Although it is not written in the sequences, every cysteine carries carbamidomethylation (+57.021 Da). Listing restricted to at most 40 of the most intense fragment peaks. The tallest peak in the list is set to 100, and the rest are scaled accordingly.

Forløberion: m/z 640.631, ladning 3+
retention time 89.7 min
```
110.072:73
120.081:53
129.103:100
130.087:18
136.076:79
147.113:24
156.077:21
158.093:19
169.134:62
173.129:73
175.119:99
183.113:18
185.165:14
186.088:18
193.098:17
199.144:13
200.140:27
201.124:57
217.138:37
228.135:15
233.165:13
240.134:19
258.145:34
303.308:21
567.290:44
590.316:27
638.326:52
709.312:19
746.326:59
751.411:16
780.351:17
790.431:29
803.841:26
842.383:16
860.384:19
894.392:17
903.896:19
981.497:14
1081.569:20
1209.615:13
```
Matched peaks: 175.119: y1 +R; 709.312: y5; 780.351: y6 +A; 894.392: y7 +N; 803.841: y13++; 860.384: y14++ +L; 903.896: y15++ +S; 201.124: b2 +LS; 158.093: y1-NH3; 183.113: b2-H2O; 173.129: a2; 136.076: immonium Y
Suggested sequence: LSLDGQNIYNACCTLR with a sodium ion in place of a proton (+21.982 Da); the site is not settled
Confidence in the match: 0.40
Competing matches: something unlisted 0.60
Precursor neutral mass: 1918.871 Da

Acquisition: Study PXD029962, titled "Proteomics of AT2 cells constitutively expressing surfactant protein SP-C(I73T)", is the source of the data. Sample from Mus musculus. Recorded for this sample: strain: C57BL/6J; material: isolated lung alveolar type 2 cells; genotype: Sftpc I73T knock-in (I73T/CreERT). Protease for the digest: trypsin. Spectra from Q Exactive HF, fragmentation method HCD.